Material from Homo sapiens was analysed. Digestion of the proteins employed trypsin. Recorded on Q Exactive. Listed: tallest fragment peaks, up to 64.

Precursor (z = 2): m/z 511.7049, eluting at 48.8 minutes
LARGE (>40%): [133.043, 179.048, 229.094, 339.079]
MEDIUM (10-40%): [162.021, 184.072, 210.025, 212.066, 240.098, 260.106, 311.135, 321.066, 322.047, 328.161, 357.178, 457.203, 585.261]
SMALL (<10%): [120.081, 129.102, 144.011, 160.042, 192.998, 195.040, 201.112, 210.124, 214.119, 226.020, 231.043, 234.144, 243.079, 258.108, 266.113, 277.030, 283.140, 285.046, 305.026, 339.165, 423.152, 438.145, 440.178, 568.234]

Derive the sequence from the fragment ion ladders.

The precursor at m/z 511.7049, charge 2+, has a neutral mass of 1021.395 Da.

y ladder from the C-terminus, baseline water + proton = 19.018:
y1 179.048: +160.030 = C(+57.02)
y2 339.079: +160.031 = C(+57.02)
y3 438.145: +99.066 = V
Intact peptide (MH+) less the final y ion: 584.26 = residues left unassigned

b ions: N-terminus first, starting mass one proton (1.007):
b2 229.094: +228.087 = possibly M + P, or N + N (order not shown)
b3 328.161: +99.067 = V
b4 457.203: +129.042 = E
b5 585.261: +128.058 = Q
From the final b ion to the whole peptide (MH+ minus water): 419.13 = residues left unassigned

Sequence with mass gaps: [228.087]VEQVC(cam)C(cam).

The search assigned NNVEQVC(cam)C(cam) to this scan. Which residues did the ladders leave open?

NN weighs 228.086, for the gap of 228.087.
The whole peptide comes to 1021.396 Da, against 1021.395 measured.

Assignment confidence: 99%
Peaks accounted for:
imm(C(cam))	133.043
y1	179.048
b2-NH3	212.066
internal NV	214.119
b2	229.094
internal EQ-H2O	240.098
internal EQ	258.108
internal VC(cam)	260.106
b3-NH3	311.135
y2-H2O	321.066
b3	328.161
y2	339.079
internal VEQ-H2O	339.165
internal VEQ	357.178
y3	438.145
b4-NH3	440.178
b4	457.203
b5-NH3	568.234
b5	585.261